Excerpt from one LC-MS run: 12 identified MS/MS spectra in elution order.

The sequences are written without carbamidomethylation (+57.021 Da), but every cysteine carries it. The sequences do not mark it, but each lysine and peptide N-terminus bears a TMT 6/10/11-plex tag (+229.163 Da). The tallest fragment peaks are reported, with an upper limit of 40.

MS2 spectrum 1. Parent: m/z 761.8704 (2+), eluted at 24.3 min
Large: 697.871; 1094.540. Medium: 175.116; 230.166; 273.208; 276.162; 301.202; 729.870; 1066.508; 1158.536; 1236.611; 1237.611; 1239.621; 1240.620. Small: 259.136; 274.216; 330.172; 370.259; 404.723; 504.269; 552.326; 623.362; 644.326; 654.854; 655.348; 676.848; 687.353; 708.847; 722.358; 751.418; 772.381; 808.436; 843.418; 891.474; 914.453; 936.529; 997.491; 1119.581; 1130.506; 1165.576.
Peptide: APM[+15.9949]AAQGM[+15.9949]VETR (0.90)
PTMs: oxidation on M3 and oxidation on M8; Intensity explained: 19%; Bond coverage: 4 of 11; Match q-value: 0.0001; Stretches of unproven order: P2-M8, V9-E10
Peaks accounted for: y1 (175.116), y2-NH3 (259.136), a1 (273.208), y2 (276.162), b1 (301.202), a2 (370.259), y4 (504.269)

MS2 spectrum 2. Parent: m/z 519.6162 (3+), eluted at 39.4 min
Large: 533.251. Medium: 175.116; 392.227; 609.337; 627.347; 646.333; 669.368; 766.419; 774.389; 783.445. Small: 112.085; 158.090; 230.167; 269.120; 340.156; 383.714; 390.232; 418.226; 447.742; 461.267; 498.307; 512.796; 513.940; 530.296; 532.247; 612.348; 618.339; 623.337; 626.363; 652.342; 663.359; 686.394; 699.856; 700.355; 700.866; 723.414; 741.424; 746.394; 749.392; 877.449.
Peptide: GMDLQPGNALRR (0.99)
PTMs: only the fixed ones; Intensity explained: 82%; Bond coverage: 6 of 11; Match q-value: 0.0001; Stretches of unproven order: G1-M2, G7-R11
Peaks accounted for: immonium R-NH3 (112.085), y1-NH3 (158.090), y1 (175.116), cleaved tag (230.167), int. PGN (269.120), int. PGNA (340.156), y7-NH3++ (383.714), a2 (390.232), y7++ (392.227), b2 (418.226), y8-NH3++ (447.742), y4-NH3 (498.307), y9++ (512.796), parent-NH3+++ (513.940), b3 (533.251), int. PGNALR (609.337), y5-NH3 (612.348), a4 (618.339), b4 (646.333), y6-NH3 (669.368), y6 (686.394), a5 (746.394), y7-NH3 (766.419), b5 (774.389), y7 (783.445)

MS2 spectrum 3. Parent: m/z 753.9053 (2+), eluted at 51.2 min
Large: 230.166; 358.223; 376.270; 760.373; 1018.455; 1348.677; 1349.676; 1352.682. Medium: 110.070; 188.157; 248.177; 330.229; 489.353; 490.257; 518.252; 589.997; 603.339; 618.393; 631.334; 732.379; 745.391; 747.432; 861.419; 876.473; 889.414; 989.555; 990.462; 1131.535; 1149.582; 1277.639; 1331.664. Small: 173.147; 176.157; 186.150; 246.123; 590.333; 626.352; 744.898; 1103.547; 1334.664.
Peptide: QCLEEELK (0.99)
PTMs: only the fixed ones; Intensity explained: 70%; Bond coverage: 7 of 7; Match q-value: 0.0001; Stretches of unproven order: none
Peaks accounted for: cleaved tag (230.166), a1 (330.229), b1 (358.223), y1 (376.270), y2 (489.353), a2 (490.257), b2 (518.252), a3 (603.339), y3 (618.393), b3 (631.334), a4 (732.379), parent-H2O++ (744.898), parent-NH3++ (745.391), y4 (747.432), b4 (760.373), a5 (861.419), y5 (876.473), b5 (889.414), y6 (989.555), a6 (990.462), b6 (1018.455), a7 (1103.547), b7 (1131.535), y7 (1149.582)

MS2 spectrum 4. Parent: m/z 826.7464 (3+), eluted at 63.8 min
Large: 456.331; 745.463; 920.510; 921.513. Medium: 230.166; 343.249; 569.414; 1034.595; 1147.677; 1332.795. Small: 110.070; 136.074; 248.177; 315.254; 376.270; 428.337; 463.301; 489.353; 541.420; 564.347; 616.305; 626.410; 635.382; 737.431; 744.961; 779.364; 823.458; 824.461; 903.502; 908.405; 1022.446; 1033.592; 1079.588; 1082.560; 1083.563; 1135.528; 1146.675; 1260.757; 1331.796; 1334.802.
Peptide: AEEGYENLLSPSDM[+15.9949]AHIK (0.90)
PTMs: oxidation on M14; Intensity explained: 15%; Bond coverage: 8 of 17; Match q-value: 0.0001; Stretches of unproven order: A1-G4, L9-A15
Peaks accounted for: immonium H (110.070), immonium Y (136.074), cleaved tag (230.166), y1 (376.270), y2 (489.353), b4 (616.305), y3 (626.410), b5 (779.364), b6 (908.405), b7 (1022.446), y8-CH4SO (1079.588), b8 (1135.528)

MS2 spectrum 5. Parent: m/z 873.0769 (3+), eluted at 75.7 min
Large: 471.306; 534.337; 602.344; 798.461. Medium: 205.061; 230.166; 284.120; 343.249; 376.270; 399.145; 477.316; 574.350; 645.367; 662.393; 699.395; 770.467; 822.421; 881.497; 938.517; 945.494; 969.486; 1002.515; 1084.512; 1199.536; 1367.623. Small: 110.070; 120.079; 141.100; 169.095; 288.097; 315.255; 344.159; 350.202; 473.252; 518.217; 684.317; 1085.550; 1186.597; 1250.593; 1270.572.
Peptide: LQMPVM[+15.9949]GM[+15.9949]TPADDFCQGTK (0.99)
PTMs: oxidation on M6 and oxidation on M8; Intensity explained: 96%; Bond coverage: 17 of 18; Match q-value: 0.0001; Stretches of unproven order: M8-T9
Peaks accounted for: immonium F (120.079), int. PA-CO (141.100), int. PA (169.095), int. M[+15.9949]G (205.061), cleaved tag (230.166), int. PAD (284.120), a1 (315.255), b1 (343.249), int. PVM[+15.9949] (344.159), y1 (376.270), int. PADD (399.145), b2 (471.306), y2 (477.316), y3 (534.337), a3 (574.350), b3 (602.344), y4-NH3 (645.367), y4 (662.393), y10++ (684.317), b4 (699.395), a5 (770.467), b5 (798.461), y5 (822.421), b6-CH4SO (881.497), b7-CH4SO (938.517), b6 (945.494), y6 (969.486), b7 (1002.515), y7 (1084.512), b8-CH4SO (1085.550), b9-CH4SO (1186.597), y8 (1199.536), b9 (1250.593), y9 (1270.572), y10 (1367.623)

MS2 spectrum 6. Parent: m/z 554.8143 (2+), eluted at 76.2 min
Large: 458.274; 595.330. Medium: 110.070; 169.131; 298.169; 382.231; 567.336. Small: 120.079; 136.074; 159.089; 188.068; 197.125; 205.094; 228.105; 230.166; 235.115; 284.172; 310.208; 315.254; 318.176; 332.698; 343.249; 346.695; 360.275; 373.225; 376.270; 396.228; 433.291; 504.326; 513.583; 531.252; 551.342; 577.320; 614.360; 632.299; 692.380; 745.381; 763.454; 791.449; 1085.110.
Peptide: LDHPVLW (0.99)
PTMs: only the fixed ones; Intensity explained: 74%; Bond coverage: 6 of 6; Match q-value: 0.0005; Stretches of unproven order: none
Peaks accounted for: immonium H (110.070), immonium W (159.089), int. PV-CO (169.131), int. PV (197.125), y1 (205.094), cleaved tag (230.166), int. HP (235.115), int. PVL (310.208), a1 (315.254), y2 (318.176), b1 (343.249), b4++ (346.695), b5++ (396.228), b2 (458.274), a3 (567.336), b3-H2O (577.320), b3 (595.330), b4 (692.380), a5 (763.454), b5 (791.449)

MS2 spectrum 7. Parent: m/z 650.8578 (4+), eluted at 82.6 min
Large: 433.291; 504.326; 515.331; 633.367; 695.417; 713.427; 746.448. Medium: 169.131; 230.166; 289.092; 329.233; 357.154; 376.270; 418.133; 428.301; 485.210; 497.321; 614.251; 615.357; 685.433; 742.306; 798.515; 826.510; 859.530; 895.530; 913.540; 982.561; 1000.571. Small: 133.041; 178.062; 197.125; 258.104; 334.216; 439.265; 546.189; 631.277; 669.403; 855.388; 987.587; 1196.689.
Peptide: VVSPTISSPVCQEQLIEAGK (0.99)
PTMs: only the fixed ones; Intensity explained: 94%; Bond coverage: 15 of 19; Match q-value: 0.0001; Stretches of unproven order: P4-T5, P9-V10, C11-E13
Peaks accounted for: immonium C(cam) (133.041), int. PV-CO (169.131), int. PV (197.125), cleaved tag (230.166), int. QE (258.104), int. CQ (289.092), b1 (329.233), int. PVC (357.154), y1 (376.270), int. CQE (418.133), b2 (428.301), y2 (433.291), int. PVCQ (485.210), b3-H2O (497.321), y3 (504.326), b3 (515.331), int. CQEQ (546.189), int. PVCQE (614.251), y4-H2O (615.357), y4 (633.367), a5 (685.433), b5-H2O (695.417), b5 (713.427), int. PVCQEQ (742.306), y5 (746.448), a6 (798.515), b6 (826.510), y6 (859.530), b7-H2O (895.530), b7 (913.540), b8-H2O (982.561), y7 (987.587), b8 (1000.571), b10 (1196.689)

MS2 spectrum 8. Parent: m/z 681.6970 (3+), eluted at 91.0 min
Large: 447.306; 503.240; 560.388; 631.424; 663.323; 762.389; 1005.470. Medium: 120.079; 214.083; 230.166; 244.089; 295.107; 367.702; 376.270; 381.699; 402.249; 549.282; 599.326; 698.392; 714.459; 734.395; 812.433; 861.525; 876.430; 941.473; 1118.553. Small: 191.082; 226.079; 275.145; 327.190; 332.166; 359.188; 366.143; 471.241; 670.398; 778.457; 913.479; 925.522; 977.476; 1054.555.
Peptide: TAM[+15.9949]NVNEIFM[+15.9949]AIAK (0.95) / TSMNVNEIFM[+15.9949]AIAK (0.05)
PTMs: oxidation on M3 and oxidation on M10; Intensity explained: 82%; Bond coverage: 12 of 13; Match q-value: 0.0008; Stretches of unproven order: T1-A2
Peaks accounted for (first sequence): immonium F (120.079), int. NE-H2O (226.079), cleaved tag (230.166), int. NE (244.089), int. FM[+15.9949] (295.107), int. FM[+15.9949]A (366.143), y1 (376.270), b2 (402.249), y2 (447.306), b3 (549.282), y3 (560.388), b4-CH4SO (599.326), y4 (631.424), b4 (663.323), b5-CH4SO (698.392), y5-CH4SO (714.459), a5 (734.395), b5 (762.389), y5 (778.457), b6-CH4SO (812.433), y6-CH4SO (861.525), b6 (876.430), y6 (925.522), b7-CH4SO (941.473), a7 (977.476), b7 (1005.470), b8-CH4SO (1054.555), b8 (1118.553)

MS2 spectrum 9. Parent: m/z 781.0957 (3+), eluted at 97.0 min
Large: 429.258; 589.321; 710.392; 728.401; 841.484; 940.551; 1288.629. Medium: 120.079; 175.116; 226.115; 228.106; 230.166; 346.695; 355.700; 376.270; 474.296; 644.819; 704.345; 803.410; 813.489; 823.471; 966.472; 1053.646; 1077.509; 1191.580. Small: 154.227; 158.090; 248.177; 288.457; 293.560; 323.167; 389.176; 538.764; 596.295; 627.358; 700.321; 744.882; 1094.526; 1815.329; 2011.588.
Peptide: AQPTTLVLPPQYVDDVISR (0.99)
PTMs: only the fixed ones; Intensity explained: 81%; Bond coverage: 14 of 18; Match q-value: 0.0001; Stretches of unproven order: A1-Q2, P3-T4, V16-S18
Peaks accounted for: y1-NH3 (158.090), y1 (175.116), int. QP (226.115), cleaved tag (230.166), int. PPQ (323.167), int. PQY (389.176), b2 (429.258), y4 (474.296), y9-H2O++ (538.764), y5 (589.321), y10++ (596.295), b4 (627.358), y11++ (644.819), int. PPQYVD (700.321), y6 (704.345), b5-H2O (710.392), b5 (728.401), y7 (803.410), a6 (813.489), b6-H2O (823.471), b6 (841.484), b7 (940.551), y8 (966.472), y9-NH3 (1077.509), y9 (1094.526), y10 (1191.580), y11 (1288.629)

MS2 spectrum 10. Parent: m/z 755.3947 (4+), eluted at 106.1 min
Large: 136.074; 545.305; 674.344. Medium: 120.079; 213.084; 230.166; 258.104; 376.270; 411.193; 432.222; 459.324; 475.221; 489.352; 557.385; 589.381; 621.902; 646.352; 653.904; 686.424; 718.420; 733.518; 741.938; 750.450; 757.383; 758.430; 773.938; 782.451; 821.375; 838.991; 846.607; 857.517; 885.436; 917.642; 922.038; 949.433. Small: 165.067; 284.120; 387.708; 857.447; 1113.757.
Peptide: SDLEM[+15.9949]QYETLQEELM[+15.9949]ALKK (0.99)
PTMs: oxidation on M5 and oxidation on M15; Intensity explained: 80%; Bond coverage: 14 of 18; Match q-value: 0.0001; Stretches of unproven order: S1-D2, Y7-T9, L14-M15
Peaks accounted for: immonium Y (136.074), cleaved tag (230.166), int. QE (258.104), y1 (376.270), b2 (432.222), y4++ (459.324), b3 (545.305), y6-CH4SO++ (557.385), y6++ (589.381), y7-CH4SO++ (621.902), a4 (646.352), y7++ (653.904), b4 (674.344), y8-CH4SO++ (686.424), y8++ (718.420), y2 (733.518), y9-CH4SO++ (750.450), b5-CH4SO (757.383), y9-NH3++ (773.938), y9++ (782.451), b5 (821.375), y10++ (838.991), y3 (846.607), b6-CH4SO (885.436), y4 (917.642), b6 (949.433), y6-CH4SO (1113.757)

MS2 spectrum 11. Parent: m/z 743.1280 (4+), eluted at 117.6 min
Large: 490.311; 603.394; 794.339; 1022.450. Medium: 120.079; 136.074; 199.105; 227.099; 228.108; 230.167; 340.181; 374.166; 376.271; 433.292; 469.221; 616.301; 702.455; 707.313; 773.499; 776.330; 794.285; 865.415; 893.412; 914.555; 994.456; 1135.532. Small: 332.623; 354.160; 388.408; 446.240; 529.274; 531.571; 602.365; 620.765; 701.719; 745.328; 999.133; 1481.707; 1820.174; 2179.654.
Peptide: SETCSVEIPELEFELGM[+15.9949]AVLGGK (0.90)
PTMs: oxidation on M17; Intensity explained: 78%; Bond coverage: 12 of 22; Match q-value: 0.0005; Stretches of unproven order: S1-E2, T3-C4, P9-M17
Peaks accounted for: immonium F (120.079), int. PE-CO (199.105), int. PE (227.099), cleaved tag (230.167), int. EIP (340.181), y1 (376.271), y2 (433.292), b2 (446.240), int. EIPE (469.221), y3 (490.311), b3-H2O (529.274), y4 (603.394), y5 (702.455), b4 (707.313), int. PELEFE (745.328), y6 (773.499), b5-H2O (776.330), b5 (794.339), a6 (865.415), b6 (893.412), a7 (994.456), b7 (1022.450), b8 (1135.532)

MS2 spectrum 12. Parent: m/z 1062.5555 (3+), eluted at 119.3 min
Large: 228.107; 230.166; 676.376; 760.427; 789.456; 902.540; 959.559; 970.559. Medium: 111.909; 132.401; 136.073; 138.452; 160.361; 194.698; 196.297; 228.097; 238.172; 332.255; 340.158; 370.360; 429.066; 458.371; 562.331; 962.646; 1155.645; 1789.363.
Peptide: LEGFLLGYGSNVSPNQYFPLPTEGK (0.90)
PTMs: only the fixed ones; Intensity explained: 60%; Bond coverage: 7 of 24; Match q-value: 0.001; Stretches of unproven order: L1-F4, Y8-F18, P19-L20, P21-T22, E23-K25
Peaks accounted for: immonium Y (136.073), cleaved tag (230.166), int. PNQ (340.158), y3 (562.331), b4 (676.376), y5 (760.427), b5 (789.456), b6 (902.540), b7 (959.559), y7 (970.559)

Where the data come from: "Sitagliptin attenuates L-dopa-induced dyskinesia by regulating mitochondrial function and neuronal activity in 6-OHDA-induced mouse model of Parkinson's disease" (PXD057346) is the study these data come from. Sample source (organism): Mus musculus. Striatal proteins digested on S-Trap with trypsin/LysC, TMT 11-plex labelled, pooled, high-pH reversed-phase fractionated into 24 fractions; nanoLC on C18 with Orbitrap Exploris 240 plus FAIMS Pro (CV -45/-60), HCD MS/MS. The sample was digested using trypsin. For these measurements the instrument was Orbitrap Exploris 240 and fragmentation was done by HCD.